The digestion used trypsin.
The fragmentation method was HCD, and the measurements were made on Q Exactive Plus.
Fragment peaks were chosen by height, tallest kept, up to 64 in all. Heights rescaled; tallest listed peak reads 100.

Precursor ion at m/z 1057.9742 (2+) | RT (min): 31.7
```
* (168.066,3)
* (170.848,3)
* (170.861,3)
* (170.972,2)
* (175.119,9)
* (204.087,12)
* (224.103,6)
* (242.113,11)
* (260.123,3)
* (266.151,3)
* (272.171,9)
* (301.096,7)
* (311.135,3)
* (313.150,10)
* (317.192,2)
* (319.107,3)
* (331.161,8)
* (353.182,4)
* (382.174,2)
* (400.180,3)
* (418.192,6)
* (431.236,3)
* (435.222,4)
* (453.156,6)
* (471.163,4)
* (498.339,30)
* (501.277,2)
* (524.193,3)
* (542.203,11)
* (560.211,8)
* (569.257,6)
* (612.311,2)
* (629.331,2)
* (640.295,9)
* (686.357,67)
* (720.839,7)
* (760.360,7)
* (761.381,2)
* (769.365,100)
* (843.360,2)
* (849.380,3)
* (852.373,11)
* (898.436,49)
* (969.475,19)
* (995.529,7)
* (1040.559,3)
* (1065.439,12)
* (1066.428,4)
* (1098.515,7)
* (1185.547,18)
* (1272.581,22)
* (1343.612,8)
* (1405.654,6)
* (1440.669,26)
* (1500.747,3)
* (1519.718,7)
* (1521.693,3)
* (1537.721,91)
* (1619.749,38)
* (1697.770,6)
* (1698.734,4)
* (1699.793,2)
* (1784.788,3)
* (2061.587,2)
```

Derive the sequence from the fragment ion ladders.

Neutral precursor mass: 2113.934 Da, from m/z 1057.9742 at charge 2+.

y-ion series, C-terminus onward, starting at 19.018 (water plus a proton):
y1 175.119: +156.101 = R
y3 317.192: +142.073 = a gap consistent with A + A
y4 431.236: +114.044 = N
y6 629.331: +198.095 = possibly P + T
y7 686.357: +57.026 = G
y9 898.436: +212.079 = possibly D + P
y10 969.475: +71.039 = A
y11 1098.515: +129.040 = E
y12 1185.547: +87.032 = S
y13 1272.581: +87.034 = S
y14 1343.612: +71.031 = A
y15 1440.669: +97.057 = P
y16 1537.721: +97.052 = P
y18 1784.788: +247.067 = possibly C(+57.02) + S
MH+ exceeds the last y ion by 330.15, corresponding to residues not identified by this step

b ladder, starting at 1.007 for a proton, read from the N-terminus:
b 260.123: +259.116 = possibly C(+57.02) + V, or K + M, or M + Q
b 331.161: +71.038 = A
b 418.192: +87.031 = S
b 843.360: +425.168 = residues not identified by this step

The complement of y 1537.721 lies 160.04 from b 418.192: C(+57.02)

Reading, N- to C-terminus: [259.116 Da]ASC[Carbamidomethyl]PPASSEA[212.079 Da]G[198.095 Da]N[142.073 Da]R (unresolved stretches are given as masses).

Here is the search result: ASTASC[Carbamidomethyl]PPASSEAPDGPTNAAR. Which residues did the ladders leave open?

Gap 259.116 -> AST (259.117)
Gap 212.079 -> PD (212.080)
Gap 198.095 -> PT (198.100)
Gap 142.073 -> AA (142.074)
The peptide's calculated mass is 2113.933 Da.

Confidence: 0.99
Labelled peaks:
y16²⁺ 769.37
y16 1537.72
y7 686.36
y9 898.44
y15 1440.67
y13 1272.58
y10 969.48
y12 1185.55
b3-H2O 242.11
b4-H2O 313.15
y1 175.12
b4 331.16
b6-H2O 560.21
y14 1343.61
y16-H2O 1519.72
y11 1098.52
y15²⁺ 720.84
int. ASC[Carbamidomethyl]-H2O 301.10
y16-H2O²⁺ 760.36
b5 418.19
int. PPASSE 569.26
int. PPAS 353.18
int. ASC[Carbamidomethyl] 319.11
y18 1784.79
int. PPA 266.15
b3 260.12
b5-H2O 400.18
y4 431.24
y17²⁺ 849.38
y6 629.33
y6-NH3 612.31
y3 317.19
b9 843.36